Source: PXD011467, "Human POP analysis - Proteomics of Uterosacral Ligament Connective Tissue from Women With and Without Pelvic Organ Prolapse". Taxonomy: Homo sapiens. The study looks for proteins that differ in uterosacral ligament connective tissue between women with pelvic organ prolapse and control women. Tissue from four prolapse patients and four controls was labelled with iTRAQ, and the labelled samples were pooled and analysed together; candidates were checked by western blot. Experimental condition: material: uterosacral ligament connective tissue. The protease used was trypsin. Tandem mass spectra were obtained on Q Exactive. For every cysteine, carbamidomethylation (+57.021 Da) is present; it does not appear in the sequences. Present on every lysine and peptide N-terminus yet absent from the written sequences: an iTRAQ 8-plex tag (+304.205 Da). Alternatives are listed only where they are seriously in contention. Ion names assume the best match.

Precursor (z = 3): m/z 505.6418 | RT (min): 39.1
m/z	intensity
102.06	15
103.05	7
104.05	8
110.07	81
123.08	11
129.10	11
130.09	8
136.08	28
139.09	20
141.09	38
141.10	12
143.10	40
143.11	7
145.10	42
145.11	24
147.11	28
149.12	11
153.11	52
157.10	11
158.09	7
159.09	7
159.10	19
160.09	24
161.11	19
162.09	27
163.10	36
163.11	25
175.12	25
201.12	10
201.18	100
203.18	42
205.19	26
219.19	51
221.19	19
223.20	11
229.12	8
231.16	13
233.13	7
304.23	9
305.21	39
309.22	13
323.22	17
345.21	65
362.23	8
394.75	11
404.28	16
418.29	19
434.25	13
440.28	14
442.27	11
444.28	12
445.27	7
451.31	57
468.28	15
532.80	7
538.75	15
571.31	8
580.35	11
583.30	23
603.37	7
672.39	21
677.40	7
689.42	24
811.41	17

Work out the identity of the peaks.
m/z 451.31: y1 +K
m/z 580.35: y2 +E
m/z 231.16: b1^2 +R
m/z 689.42: b3 +LD
m/z 345.21: b3^2
m/z 394.75: b4^2 +V
m/z 468.28: b5^2 +F
m/z 532.80: b6^2 +E
m/z 672.39: b3-NH3
m/z 102.06: immonium E
m/z 305.21: intact tag

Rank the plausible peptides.
RLDVFEK, probability 0.95